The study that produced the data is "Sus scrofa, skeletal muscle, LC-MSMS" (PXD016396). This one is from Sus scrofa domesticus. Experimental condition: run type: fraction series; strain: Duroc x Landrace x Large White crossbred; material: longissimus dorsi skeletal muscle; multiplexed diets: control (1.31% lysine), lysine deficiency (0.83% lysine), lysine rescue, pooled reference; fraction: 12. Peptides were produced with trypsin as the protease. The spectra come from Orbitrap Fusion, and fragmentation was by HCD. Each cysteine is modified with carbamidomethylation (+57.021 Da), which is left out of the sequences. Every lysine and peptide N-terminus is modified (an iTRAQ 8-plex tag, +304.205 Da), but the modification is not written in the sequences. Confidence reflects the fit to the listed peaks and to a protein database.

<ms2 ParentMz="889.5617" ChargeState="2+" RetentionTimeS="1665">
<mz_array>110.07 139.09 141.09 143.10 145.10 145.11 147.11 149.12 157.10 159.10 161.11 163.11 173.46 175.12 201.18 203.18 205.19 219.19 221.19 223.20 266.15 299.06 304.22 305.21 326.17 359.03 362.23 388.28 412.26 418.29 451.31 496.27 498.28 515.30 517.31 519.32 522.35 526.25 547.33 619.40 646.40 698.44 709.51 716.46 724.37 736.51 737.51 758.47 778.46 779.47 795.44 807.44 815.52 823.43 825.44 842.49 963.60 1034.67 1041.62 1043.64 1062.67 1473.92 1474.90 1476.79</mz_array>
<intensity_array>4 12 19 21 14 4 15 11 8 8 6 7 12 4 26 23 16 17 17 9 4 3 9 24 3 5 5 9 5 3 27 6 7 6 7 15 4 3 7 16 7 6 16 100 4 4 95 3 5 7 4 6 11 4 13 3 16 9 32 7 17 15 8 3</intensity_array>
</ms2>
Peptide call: KPEVPPAK (0.99)
Modified residues: only the fixed ones | Backbone bonds with an ion: 6 of 7 | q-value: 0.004 | Protein: Titin (A0A480SN35) | Taxon: Sus scrofa | Measured neutral mass: 1777.109 Da | Stretches of unproven order: P2-E3
Peak labels:
716.46 y4
737.51 b1
1041.62 y7
451.31 y1
1062.67 b4
709.51 a1
963.60 b3
619.40 y3
815.52 y5
1034.67 a4
698.44 y4-18
522.35 y2
266.15 int. PPA
326.17 int. PEV